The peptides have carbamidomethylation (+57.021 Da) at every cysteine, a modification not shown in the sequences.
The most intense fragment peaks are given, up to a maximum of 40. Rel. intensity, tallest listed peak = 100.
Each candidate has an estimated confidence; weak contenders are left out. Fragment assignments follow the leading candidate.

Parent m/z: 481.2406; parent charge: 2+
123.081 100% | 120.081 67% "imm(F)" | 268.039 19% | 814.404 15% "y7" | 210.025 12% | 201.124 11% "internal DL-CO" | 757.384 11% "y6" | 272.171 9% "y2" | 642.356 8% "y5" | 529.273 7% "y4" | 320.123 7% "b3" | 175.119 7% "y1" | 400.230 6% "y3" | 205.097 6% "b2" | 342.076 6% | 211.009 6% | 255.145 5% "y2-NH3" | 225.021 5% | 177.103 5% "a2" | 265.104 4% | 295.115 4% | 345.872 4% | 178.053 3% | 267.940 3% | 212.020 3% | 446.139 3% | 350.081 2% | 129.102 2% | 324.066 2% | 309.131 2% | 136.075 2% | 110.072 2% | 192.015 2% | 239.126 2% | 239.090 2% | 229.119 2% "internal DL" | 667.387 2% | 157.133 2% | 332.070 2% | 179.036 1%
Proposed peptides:
* FGDLEQPR (prob. 99%)
Error: +0.2 ppm
Share of listed intensity explained: 45%
Protein match: Phosphoribosylformylglycinamidine synthase subunit PurL (purL, Q55041)
Position in protein: 135-142
Measured neutral mass: 960.467 Da

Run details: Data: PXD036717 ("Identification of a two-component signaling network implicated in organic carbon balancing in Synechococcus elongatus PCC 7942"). This one is from Synechococcus elongatus PCC 7942 = FACHB-805. Recorded for this sample: strain: PCC 7942; material: cells; genotype: sucrose export strain (CscB-SPS); extract: streptavidin-enriched biotinylated proteins; comparison: ManS-APEX2 bait versus parent strain without fusion. Proteolytic enzyme: trypsin. MS/MS acquired on Q Exactive. Multiply charged fragments may be listed at their singly charged m/z, since the data were charge-deconvoluted.